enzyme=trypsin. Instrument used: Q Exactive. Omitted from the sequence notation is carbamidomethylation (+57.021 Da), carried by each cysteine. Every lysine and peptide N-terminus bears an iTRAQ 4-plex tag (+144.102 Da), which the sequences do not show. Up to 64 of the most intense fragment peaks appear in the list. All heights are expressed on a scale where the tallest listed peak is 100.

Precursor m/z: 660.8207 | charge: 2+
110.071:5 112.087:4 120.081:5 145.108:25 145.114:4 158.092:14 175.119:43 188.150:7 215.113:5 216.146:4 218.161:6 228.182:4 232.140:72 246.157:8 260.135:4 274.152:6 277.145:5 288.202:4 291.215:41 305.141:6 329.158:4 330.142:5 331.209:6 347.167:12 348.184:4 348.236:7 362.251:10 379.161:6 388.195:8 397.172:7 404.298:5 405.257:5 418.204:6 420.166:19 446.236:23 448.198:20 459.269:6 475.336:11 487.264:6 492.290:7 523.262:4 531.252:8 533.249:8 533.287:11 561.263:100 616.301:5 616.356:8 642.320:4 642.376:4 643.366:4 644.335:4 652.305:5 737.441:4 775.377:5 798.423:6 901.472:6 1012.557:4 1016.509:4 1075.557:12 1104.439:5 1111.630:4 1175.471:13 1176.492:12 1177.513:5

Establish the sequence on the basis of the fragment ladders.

The precursor's neutral mass is 1319.627 Da, given m/z 660.8207 and charge 2+.

For the y series, read from the C-terminus and start from water plus a proton (19.018):
y1 175.119: +156.101 = R
y2 232.140: +57.021 = G
y3 347.167: +115.027 = maybe D
y4 418.204: +71.037 = A
y ion 901.472: +483.268 = a gap, left open
y ion 1016.509: +115.037 = D
Spacing between the final y ion and MH+: 304.13 = C(+57.02) with the terminal +144.10

b series, reading in from the N-terminus, initial value a proton (1.007):
b1 305.141: +304.134 = C(+57.02) with the terminal +144.10
b2 420.166: +115.025 = D
b3 533.249: +113.083 = L/I
b5 775.377: +242.128 = maybe E + L/I; order not shown

Given the precursor mass, the b ion at 775.377 and the y ion at 418.204 break bonds that are 128.06 apart: Q

Together the steps give CDL[gap 242.128]QA[gap 115.027]GR, with each open stretch written as its mass. Read L as L or I.

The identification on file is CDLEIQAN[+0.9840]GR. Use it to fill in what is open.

- EI: calculated 242.127, observed 242.128
- N[+0.9840]: calculated 115.027, observed 115.027
Calculated mass 1319.626 Da; observed 1319.627 Da.

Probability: 0.99
Peak assignments: 232.140 = y2 | 175.119 = y1 | 145.108 = tag ion | 420.166 = b2 | 158.092 = y1-NH3 | 347.167 = y3 | 533.249 = b3 | 901.472 = y8 | 418.204 = y4 | 305.141 = b1 | 277.145 = a1 | 215.113 = y2-NH3 | 775.377 = b5 | 652.305 = p-NH3²⁺ | 330.142 = y3-NH3 | 642.320 = y6-NH3 | 1016.509 = y9 | 329.158 = y3-H2O | 112.087 = Imm-R-NH3